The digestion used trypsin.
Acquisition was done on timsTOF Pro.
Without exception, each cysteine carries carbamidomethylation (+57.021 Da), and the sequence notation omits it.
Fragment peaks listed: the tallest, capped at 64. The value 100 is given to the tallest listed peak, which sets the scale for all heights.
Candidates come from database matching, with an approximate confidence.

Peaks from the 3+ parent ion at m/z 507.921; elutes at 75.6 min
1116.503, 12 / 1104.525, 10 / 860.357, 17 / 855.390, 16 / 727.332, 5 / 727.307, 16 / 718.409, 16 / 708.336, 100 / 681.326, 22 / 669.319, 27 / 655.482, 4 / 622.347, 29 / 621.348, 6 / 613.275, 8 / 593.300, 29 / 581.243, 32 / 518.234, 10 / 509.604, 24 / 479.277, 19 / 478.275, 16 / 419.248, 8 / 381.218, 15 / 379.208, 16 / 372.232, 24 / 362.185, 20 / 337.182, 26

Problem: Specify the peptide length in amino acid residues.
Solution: Length: 13 residues.

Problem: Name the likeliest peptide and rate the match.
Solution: ALPHTFFDDVFGR - 0.99

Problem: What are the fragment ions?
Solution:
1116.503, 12 none / 1104.525, 10 none / 860.357, 17 none / 855.390, 16 y7 / 727.332, 5 none / 727.307, 16 none / 718.409, 16 none / 708.336, 100 y6 / 681.326, 22 none / 669.319, 27 y11 2+ / 655.482, 4 none / 622.347, 29 none / 621.348, 6 none / 613.275, 8 none / 593.300, 29 y5 / 581.243, 32 none / 518.234, 10 none / 509.604, 24 none / 479.277, 19 none / 478.275, 16 y4 / 419.248, 8 b4 / 381.218, 15 none / 379.208, 16 y3 / 372.232, 24 none / 362.185, 20 y3-NH3 / 337.182, 26 none